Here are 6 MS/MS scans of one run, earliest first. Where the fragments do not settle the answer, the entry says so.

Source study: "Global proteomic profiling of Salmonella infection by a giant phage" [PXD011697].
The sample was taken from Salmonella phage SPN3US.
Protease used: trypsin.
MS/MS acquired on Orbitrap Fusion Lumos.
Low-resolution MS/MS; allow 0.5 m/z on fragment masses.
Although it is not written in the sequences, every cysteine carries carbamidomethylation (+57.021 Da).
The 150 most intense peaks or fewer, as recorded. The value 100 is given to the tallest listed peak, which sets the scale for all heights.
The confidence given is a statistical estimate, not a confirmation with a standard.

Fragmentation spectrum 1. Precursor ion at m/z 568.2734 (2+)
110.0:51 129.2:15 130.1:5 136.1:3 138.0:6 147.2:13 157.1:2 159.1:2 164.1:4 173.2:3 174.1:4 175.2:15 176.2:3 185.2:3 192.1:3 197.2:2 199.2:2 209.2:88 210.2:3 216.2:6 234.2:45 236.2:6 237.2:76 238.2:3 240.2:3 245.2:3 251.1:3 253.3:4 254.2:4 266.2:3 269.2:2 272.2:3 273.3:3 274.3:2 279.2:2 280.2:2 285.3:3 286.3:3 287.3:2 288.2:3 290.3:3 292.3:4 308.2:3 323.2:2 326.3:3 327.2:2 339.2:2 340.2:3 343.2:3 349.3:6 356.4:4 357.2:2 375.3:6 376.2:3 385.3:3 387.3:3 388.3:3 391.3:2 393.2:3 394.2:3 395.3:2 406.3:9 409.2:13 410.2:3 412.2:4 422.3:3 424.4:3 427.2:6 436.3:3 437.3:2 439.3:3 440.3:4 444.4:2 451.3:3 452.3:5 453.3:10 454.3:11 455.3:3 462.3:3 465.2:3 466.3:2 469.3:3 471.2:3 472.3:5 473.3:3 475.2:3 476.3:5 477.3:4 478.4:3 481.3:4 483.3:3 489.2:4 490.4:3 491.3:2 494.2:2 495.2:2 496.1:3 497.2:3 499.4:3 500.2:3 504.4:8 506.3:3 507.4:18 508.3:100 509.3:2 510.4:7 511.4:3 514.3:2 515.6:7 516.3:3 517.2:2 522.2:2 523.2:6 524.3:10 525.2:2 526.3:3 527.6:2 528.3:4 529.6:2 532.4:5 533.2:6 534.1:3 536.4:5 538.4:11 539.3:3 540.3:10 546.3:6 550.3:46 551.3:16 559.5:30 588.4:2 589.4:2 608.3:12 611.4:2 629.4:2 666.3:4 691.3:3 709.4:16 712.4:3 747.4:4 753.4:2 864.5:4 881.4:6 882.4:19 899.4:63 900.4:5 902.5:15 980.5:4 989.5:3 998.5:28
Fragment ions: y1-H2O at 129.2; y1 at 147.2; a2 at 209.2; y2 at 234.2; b2 at 237.2; y3 at 349.3; y4-H2O at 388.3; y4 at 406.3; b3-H2O at 409.2; b3-H2O isotope at 410.2; b3 at 427.2; y5 at 507.4; b4 at 528.3; parent-H2O++ at 559.5; y6 at 608.3; b5-H2O at 611.4; b5 at 629.4; y7 at 709.4; b6-H2O at 712.4; y8-NH3 at 882.4; y8 at 899.4; y8 isotope at 900.4; b8 at 902.5; y9-H2O at 980.5; b9 at 989.5; y9 at 998.5
Interpretation: HVW[+3.9949]TTTGDSK, 90%
Mods: oxidation to kynurenine on W3; Share of listed intensity explained: 43%; Bonds covered: 9 of 9; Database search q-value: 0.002; Observed mass: 1134.532 Da

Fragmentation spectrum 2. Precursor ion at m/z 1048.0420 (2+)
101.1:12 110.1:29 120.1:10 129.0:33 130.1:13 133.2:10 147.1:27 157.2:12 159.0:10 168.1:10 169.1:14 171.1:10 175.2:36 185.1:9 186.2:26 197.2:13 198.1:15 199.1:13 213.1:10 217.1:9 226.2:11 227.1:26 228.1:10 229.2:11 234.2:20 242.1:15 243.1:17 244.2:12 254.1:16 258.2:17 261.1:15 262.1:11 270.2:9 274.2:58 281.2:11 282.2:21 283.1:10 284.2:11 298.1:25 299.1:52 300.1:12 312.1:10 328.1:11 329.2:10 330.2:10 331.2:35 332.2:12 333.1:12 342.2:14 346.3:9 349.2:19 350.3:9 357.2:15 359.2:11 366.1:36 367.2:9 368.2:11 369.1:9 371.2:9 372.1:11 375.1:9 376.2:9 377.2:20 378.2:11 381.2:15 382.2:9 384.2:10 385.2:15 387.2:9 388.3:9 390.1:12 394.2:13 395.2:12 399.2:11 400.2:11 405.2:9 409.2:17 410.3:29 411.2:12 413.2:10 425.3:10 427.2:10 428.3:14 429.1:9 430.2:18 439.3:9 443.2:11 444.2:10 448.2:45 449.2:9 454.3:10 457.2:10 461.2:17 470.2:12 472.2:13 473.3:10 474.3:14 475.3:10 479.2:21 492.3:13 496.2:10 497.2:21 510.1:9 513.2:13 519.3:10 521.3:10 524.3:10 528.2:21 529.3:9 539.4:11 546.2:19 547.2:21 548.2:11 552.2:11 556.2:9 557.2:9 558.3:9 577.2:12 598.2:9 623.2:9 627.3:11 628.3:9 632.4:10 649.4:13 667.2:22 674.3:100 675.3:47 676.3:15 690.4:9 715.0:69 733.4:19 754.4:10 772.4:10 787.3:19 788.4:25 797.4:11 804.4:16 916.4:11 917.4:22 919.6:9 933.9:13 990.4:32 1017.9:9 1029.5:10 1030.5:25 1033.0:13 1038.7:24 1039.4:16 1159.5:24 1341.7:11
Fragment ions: y1 at 175.2; y2-H2O at 270.2; b2-H2O at 274.2; b3-H2O at 331.2; b3 at 349.2; b4-H2O at 430.2; b4 at 448.2; b4 isotope at 449.2; b5 at 577.2; b7 at 733.4; b9-NH3 at 916.4; y8 at 917.4; parent-H2O++ at 1038.7; b11-H2O at 1159.5
Interpretation: YQGVEVGTVEDVSLSKDLR selected as M+1, 98%
Mods: none; Share of listed intensity explained: 14%; Bonds covered: 6 of 18; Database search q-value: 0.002; Observed mass: 2094.069 Da (M+1 peak)

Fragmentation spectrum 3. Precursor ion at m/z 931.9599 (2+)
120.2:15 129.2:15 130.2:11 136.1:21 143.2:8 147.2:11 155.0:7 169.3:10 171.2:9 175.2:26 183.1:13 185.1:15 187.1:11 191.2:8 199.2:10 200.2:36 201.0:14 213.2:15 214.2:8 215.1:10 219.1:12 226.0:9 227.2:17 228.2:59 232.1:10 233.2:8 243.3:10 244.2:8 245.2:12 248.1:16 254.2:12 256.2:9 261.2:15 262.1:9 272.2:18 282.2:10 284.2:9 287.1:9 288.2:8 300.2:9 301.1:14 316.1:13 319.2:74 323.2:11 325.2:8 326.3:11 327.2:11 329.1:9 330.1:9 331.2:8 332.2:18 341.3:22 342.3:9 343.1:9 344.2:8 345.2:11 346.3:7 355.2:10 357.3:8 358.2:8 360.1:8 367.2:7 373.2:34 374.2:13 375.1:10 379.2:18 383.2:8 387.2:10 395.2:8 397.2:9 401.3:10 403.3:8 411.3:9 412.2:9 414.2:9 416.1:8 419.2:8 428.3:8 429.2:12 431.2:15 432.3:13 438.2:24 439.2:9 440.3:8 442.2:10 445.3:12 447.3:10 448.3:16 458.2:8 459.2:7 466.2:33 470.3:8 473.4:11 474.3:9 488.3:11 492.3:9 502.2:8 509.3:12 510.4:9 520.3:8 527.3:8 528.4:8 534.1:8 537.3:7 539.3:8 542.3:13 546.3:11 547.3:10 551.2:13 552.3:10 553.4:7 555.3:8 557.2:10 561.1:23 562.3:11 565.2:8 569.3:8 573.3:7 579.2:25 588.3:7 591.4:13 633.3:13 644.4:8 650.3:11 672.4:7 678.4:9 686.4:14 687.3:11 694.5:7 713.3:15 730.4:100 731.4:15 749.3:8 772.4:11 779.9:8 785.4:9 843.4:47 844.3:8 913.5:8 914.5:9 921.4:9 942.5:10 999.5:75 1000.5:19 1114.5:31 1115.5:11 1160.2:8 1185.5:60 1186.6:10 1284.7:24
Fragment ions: immonium F at 120.2; y1 at 175.2; b2 at 248.1; y2-NH3 at 272.2; b3-H2O at 301.1; b3 at 319.2; y3-H2O at 414.2; a4 at 438.2; b4-H2O at 448.3; b4 at 466.2; y4 at 546.3; b5 at 579.2; y5 at 633.3; b6 at 678.4; y6-NH3 at 713.3; y6 at 730.4; b7 at 749.3; y7 at 843.4; y7 isotope at 844.3; b9 at 921.4; y8 at 942.5; y9 at 999.5; y9 isotope at 1000.5; y10 at 1114.5; y10 isotope at 1115.5; y11 at 1185.5; y11 isotope at 1186.6; y12 at 1284.7
Interpretation: SCAFLVADGVLPSNE[+14.0157]NR, 90%
Mods: methylation on E15; Share of listed intensity explained: 35%; Bonds covered: 13 of 16; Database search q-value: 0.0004; Observed mass: 1861.905 Da

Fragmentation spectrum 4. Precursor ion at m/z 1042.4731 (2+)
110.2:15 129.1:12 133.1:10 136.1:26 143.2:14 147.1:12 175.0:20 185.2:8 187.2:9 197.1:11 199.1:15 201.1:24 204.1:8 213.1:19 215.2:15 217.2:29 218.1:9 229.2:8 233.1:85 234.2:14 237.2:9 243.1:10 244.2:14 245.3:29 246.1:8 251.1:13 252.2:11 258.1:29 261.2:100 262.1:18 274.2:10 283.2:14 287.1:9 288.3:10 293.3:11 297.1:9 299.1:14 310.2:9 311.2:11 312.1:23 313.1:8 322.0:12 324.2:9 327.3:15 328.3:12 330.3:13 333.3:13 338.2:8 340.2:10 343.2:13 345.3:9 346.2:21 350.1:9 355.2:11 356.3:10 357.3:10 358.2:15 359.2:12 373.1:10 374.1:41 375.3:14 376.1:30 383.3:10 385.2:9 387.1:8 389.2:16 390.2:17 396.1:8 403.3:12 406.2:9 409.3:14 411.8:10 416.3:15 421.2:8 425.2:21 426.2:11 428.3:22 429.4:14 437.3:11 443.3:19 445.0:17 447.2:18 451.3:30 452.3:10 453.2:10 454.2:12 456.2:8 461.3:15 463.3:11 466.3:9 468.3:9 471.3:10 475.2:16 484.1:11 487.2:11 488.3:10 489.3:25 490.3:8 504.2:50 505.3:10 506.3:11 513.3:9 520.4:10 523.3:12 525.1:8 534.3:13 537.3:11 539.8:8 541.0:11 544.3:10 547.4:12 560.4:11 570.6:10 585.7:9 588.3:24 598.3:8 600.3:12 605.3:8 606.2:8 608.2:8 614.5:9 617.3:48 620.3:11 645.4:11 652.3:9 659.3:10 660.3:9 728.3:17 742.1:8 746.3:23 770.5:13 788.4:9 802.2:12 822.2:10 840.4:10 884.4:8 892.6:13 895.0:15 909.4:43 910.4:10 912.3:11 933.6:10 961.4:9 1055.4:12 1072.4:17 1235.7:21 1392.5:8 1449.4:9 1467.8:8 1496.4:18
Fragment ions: y1-H2O at 129.1; immonium Y at 136.1; y1 at 147.1; a2 at 187.2; b2-H2O at 197.1; b2 at 215.2; y2-H2O at 258.1; b3 at 312.1; y3-NH3 at 373.1; y3 at 390.2; a4 at 447.2; b4 at 475.2; y4 at 504.2; y4 isotope at 505.3; b5 at 588.3; y5 at 617.3; y6 at 746.3; y7 at 909.4; y7 isotope at 910.4; y8-NH3 at 1055.4; y8 at 1072.4; y9 at 1235.7
Interpretation: VDPYLCTYYYEINNQ[+0.9840]K, 80%; alternatively VDPYLCTYYYEINN[+0.9840]QK, 15%
Same sequence; the site is what is uncertain.
Observed mass: 2082.932 Da

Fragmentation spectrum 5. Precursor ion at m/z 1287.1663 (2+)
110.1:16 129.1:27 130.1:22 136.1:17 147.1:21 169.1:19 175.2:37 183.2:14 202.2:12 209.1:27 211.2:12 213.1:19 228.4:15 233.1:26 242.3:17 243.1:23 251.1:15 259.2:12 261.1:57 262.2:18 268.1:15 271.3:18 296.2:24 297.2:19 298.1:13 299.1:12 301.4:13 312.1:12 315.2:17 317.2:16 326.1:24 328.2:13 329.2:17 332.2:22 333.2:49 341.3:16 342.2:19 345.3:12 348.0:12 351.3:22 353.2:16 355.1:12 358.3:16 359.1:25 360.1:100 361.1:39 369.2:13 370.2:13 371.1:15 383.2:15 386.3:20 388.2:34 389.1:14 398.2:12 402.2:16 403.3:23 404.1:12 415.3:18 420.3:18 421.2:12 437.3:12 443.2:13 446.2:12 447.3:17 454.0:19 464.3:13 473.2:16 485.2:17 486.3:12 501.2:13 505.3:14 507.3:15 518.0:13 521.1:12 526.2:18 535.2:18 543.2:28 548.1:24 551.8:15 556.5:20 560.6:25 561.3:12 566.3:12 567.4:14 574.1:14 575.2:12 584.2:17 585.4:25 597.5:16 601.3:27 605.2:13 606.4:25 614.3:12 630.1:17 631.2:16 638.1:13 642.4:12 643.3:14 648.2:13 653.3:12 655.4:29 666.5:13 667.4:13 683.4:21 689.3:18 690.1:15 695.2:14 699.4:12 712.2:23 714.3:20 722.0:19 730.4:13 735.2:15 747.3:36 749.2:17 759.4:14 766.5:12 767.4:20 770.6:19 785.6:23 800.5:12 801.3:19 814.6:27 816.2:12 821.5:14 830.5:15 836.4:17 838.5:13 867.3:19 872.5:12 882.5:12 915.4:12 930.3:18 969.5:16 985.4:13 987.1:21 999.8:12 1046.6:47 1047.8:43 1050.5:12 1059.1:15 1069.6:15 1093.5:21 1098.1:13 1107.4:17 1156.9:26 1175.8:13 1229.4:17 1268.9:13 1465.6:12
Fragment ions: y1-H2O at 129.1; y1 at 147.1; a2 at 233.1; b2-H2O at 243.1; b2 at 261.1; y3-H2O at 315.2; a3 at 332.2; y3 at 333.2; b3-H2O at 342.2; b3 at 360.1; y4 at 446.2; b4 at 447.3; y6 at 689.3; b7-NH3 at 730.4; b7 at 747.3; b8-H2O at 830.5; y7 at 836.4; y9 at 1046.6
Interpretation: M[+15.9949]LVSSNVTMQFGSKPLFENISVK selected as M+1, 99%
Mods: oxidation on M1; Share of listed intensity explained: 19%; Bonds covered: 10 of 22; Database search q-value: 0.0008; Observed mass: 2572.318 Da (M+1 peak)

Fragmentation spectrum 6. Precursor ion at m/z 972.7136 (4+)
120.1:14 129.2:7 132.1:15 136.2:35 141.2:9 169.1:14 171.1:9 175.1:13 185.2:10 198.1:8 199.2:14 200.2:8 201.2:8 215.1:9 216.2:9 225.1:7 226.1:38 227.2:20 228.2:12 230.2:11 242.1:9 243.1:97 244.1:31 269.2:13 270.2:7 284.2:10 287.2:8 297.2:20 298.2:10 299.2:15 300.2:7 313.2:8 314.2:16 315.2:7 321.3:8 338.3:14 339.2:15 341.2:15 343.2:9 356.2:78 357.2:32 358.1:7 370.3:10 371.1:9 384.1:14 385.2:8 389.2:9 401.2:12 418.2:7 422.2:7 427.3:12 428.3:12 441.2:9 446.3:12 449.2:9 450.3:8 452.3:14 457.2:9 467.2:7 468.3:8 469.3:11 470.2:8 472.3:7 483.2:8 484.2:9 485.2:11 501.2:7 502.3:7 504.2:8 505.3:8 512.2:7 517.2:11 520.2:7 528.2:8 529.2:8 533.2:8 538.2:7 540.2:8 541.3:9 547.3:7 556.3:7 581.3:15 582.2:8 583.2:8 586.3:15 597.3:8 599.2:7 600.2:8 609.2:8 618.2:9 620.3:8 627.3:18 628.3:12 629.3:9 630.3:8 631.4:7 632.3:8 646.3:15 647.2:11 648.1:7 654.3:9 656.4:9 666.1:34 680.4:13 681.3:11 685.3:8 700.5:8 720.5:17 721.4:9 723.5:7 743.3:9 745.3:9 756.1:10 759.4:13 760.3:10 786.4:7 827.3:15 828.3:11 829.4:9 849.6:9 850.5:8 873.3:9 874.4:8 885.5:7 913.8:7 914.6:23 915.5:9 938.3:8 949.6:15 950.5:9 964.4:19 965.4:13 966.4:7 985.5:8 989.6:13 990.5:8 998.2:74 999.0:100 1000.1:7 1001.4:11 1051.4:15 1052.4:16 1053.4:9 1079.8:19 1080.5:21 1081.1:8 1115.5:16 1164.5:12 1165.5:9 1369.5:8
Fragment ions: immonium F at 120.1; immonium Y at 136.2; y1 at 175.1; a2 at 215.1; b2-H2O at 225.1; b2-NH3 at 226.1; b2 at 243.1; b3 at 356.2; y3 at 452.3; a5 at 512.2; b5 at 540.2; y4 at 581.3; y4 isotope at 582.2; b6 at 654.3; y19+++ at 666.1; y5 at 680.4; y6 at 827.3; y16++ at 885.5; y18++ at 949.6; y7 at 964.4; y7 isotope at 965.4; y19++ at 998.2; b9 at 1001.4; y8 at 1051.4; y20++ at 1079.8; y9 at 1164.5; y9 isotope at 1165.5
Interpretation: NQLPSNFAELNN[+0.9840]TGSAAYPAGASTAAGFLSHFVENYR, 30%; alternatively NQLPSNFAELN[+0.9840]NTGSAAYPAGASTAAGFLSHFVENYR, 30%; alternatively NQLPSN[+0.9840]FAELNNTGSAAYPAGASTAAGFLSHFVENYR, 5%
Same sequence; the site is what is uncertain.
Observed mass: 3886.825 Da